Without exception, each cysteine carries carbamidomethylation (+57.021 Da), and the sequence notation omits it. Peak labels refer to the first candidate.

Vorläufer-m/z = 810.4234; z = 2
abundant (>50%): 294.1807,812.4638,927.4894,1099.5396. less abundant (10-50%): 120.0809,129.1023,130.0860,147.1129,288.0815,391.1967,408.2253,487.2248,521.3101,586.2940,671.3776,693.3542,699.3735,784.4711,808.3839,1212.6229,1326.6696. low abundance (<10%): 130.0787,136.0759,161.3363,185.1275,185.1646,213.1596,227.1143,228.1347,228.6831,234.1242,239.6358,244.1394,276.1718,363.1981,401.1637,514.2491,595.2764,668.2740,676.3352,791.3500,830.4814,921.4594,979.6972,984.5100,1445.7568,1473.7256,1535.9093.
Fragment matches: 1099.5396 (b10), 927.4894 (b8), 812.4638 (b7), 294.1807 (y2), 120.0809 (F immonium), 147.1129 (y1), 699.3735 (b6), 408.2253 (y3), 693.3542 (y6), 129.1023 (y1-H2O), 808.3839 (y7), 1326.6696 (b12), 521.3101 (y4), 586.2940 (b5), 130.0860 (y1-NH3), 487.2248 (b4), 391.1967 (y3-NH3), 1212.6229 (b11), 784.4711 (a7), 288.0815 (int. N(+0.98)GD), 921.4594 (y8), 213.1596 (int. VL), 1473.7256 (b13), 228.1347 (int. IN), 984.5100 (b9), 791.3500 (y7-NH3), 185.1646 (int. VL-CO), 401.1637 (int. LN(+0.98)GD), 276.1718 (y2-H2O), 676.3352 (y6-NH3), 227.1143 (b2-NH3), 244.1394 (b2)
Putative peptide: SRNEVLLN(+0.98)GDINFK [very high]
Modifications: deamidation on N8; Formula: C70H114N20O24; Monoisotopic mass: 1618.8315 Da; Error: +0.5 ppm; Bond coverage: 11 of 13; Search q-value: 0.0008; Protein: Translation initiation factor IF-3 (infC, P55973); Location: 2-15; Precursor neutral mass: 1618.832 Da; Residues whose order the peaks leave open: S1-R2, N3-E4

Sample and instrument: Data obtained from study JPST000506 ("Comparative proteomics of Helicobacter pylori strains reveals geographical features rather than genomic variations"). Recorded for this sample: organism: Helicobacter pylori. Proteins were digested with trypsin.